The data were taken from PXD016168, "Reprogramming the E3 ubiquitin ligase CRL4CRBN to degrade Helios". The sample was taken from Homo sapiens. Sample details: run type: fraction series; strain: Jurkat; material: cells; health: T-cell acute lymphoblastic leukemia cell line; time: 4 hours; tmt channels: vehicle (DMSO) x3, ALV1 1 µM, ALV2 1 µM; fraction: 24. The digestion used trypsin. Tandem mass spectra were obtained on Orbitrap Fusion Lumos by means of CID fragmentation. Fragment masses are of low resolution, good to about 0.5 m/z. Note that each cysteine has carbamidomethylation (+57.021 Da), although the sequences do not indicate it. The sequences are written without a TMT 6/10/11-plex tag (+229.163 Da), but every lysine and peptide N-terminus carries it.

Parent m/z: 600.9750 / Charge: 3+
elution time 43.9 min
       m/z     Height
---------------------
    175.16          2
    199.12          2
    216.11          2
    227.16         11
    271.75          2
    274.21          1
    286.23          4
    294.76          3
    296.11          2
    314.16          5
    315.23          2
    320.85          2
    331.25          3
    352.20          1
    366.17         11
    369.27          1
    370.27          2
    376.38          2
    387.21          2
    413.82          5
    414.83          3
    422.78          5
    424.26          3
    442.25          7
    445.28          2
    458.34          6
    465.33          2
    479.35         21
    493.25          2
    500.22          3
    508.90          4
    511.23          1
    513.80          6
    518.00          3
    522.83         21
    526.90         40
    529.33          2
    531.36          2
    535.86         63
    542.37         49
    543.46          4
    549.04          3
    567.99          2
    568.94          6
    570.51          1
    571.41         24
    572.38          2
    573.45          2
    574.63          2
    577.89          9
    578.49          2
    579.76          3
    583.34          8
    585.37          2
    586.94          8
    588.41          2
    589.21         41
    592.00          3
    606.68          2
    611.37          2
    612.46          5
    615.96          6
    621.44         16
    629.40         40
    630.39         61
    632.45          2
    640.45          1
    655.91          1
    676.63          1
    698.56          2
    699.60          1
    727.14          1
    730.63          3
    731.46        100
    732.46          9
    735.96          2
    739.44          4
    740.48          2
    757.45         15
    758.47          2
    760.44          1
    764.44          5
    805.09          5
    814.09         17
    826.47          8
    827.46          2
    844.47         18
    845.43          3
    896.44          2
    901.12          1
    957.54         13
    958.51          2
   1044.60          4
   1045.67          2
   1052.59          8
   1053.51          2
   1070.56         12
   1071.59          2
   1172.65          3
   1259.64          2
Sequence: EVLCPESQSPNGVR
How sure: 0.99
Mods: only the fixed ones; Precursor mass error: -0.4 ppm; From protein: Ribosomal RNA processing protein 1 homolog B (RRP1B, Q14684); Location: 152-165; Species: Homo sapiens
Peaks accounted for: 445.28 -> y4, 542.37 -> y5, 271.75 -> y5++, 629.40 -> y6, 757.45 -> y7, 844.47 -> y8, 422.78 -> y8++, 1070.56 -> y10, 535.86 -> y10++, 615.96 -> y11++, 458.34 -> b2, 571.41 -> b3, 731.46 -> b4, 366.17 -> b4++, 957.54 -> b6, 1044.60 -> b7, 522.83 -> b7++, 1172.65 -> b8, 586.94 -> b8++, 1259.64 -> b9, 630.39 -> b9++, 764.44 -> b12++, 814.09 -> b13++, 612.46 -> y6-NH3, 739.44 -> y7-H2O, 826.47 -> y8-H2O, 1052.59 -> y10-H2O, 526.90 -> y10-H2O++, 513.80 -> b7-H2O++, 577.89 -> b8-H2O++, 621.44 -> b9-H2O++, 572.38 -> b3 13C, 732.46 -> b4 13C, 740.48 -> y7-H2O 13C, 758.47 -> y7 13C, 845.43 -> y8 13C, 958.51 -> b6 13C, 1045.67 -> b7 13C, 1071.59 -> y10 13C